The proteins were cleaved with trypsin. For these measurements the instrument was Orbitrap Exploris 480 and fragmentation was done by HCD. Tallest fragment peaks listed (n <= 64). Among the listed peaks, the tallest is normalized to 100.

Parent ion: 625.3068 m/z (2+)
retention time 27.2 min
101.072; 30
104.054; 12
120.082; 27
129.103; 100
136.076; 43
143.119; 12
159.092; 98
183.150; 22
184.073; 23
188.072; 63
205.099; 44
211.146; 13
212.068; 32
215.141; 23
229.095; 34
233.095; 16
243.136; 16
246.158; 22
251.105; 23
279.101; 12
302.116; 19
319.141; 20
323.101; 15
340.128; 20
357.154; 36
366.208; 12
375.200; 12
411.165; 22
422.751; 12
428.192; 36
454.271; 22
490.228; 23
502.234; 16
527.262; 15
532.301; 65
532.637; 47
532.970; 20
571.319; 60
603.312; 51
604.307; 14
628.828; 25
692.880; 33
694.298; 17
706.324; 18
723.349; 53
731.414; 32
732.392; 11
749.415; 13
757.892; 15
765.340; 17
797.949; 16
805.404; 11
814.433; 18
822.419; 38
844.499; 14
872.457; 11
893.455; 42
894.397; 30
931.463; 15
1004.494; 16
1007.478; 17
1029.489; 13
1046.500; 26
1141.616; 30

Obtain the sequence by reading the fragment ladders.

Precursor (2+) at m/z 625.3068: neutral mass 1248.599 Da.

For the y series, read from the C-terminus and start from water plus a proton (19.018):
y1 205.099: +186.081 = W
y2 319.141: +114.042 = N
y(n) 723.349: +404.208 = a gap that this step does not resolve
y(n) 822.419: +99.070 = V
y(n) 893.455: +71.036 = A
Mass difference, last y ion to MH+: 356.15 = a gap that this step does not resolve

The b series goes from the N-terminus, and its starting value is a proton (1.007):
b2 229.095: +228.088 = a gap that fits M + P, or N + N (order open)
b3 357.154: +128.059 = Q
b4 428.192: +71.038 = A
b5 527.262: +99.070 = V
b(n) 931.463: +404.201 = a gap that this step does not resolve
Taking water and the last b ion from MH+ leaves 300.13 = a gap that fits H + Y, or N + W (order open)

That gives [228.088 Da]QAV[404.201 Da]NW; these steps do not settle the rest.

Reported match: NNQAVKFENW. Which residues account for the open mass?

NN weighs 228.086, for the gap of 228.088.
KFE weighs 404.206, for the gap of 404.201.
Calculated mass 1248.589 Da; observed 1248.599 Da.

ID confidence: very high
Ion assignments: 205.099 -> y1 +W, 319.141 -> y2 +N, 723.349 -> y5 +KFE, 822.419 -> y6 +V, 893.455 -> y7 +A, 229.095 -> b2 +NN, 357.154 -> b3 +Q, 428.192 -> b4 +A, 527.262 -> b5 +V, 931.463 -> b8 +KFE, 302.116 -> y2-NH3, 706.324 -> y5-NH3, 1004.494 -> y8-NH3, 212.068 -> b2-NH3, 340.128 -> b3-NH3, 411.165 -> b4-NH3, 101.072 -> imm(Q), 120.082 -> imm(F), 159.092 -> imm(W)